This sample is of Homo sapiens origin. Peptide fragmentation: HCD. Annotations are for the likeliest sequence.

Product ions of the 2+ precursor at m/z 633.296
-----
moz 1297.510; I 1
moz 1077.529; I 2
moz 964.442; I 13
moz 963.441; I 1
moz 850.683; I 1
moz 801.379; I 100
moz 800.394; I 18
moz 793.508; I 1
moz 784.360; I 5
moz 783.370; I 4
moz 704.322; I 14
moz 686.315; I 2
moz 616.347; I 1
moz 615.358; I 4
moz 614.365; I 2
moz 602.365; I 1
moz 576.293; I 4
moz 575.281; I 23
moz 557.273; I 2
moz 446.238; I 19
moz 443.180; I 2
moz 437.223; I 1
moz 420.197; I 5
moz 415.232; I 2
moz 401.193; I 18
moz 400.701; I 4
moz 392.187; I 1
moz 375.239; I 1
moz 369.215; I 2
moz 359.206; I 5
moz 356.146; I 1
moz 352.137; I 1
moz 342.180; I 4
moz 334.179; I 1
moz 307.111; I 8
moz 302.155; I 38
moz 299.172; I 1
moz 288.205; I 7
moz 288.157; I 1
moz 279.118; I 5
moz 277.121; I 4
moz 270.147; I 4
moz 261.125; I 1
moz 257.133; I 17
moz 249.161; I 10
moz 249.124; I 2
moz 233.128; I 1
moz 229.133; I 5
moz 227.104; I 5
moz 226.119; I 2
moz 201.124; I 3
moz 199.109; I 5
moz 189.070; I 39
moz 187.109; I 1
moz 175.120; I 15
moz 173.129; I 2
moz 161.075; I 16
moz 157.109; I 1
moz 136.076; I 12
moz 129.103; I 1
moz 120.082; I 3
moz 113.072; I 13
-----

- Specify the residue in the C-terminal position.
  R, that is, arginine.

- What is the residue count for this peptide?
  It has 11 residues.

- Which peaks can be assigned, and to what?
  {"136.076": "Y immonium", "157.109": "y1-H2O", "161.075": "a2", "175.120": "y1", "189.070": "b2", "199.109": "internal-PQ[Deamidated]-CO", "227.104": "internal-PQ[Deamidated]", "233.128": "internal-YP-CO", "261.125": "internal-YP", "302.155": "b3", "342.180": "y3-NH3", "356.146": "internal-PQ[Deamidated]E", "359.206": "y3", "392.187": "y7-H2O++", "401.193": "y7++", "443.180": "internal-PQ[Deamidated]ES", "446.238": "y4", "557.273": "y5-H2O", "575.281": "y5", "686.315": "y6-H2O", "704.322": "y6", "783.370": "y7-H2O", "801.379": "y7", "964.442": "y8", "1077.529": "y9"}

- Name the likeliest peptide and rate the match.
  - GMLYPQ[Deamidated]ESPSR: very high, 99%

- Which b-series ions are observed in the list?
  b2 and b3.

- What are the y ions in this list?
  y1, y3, y4, y5, y6, y7, y8 and y9.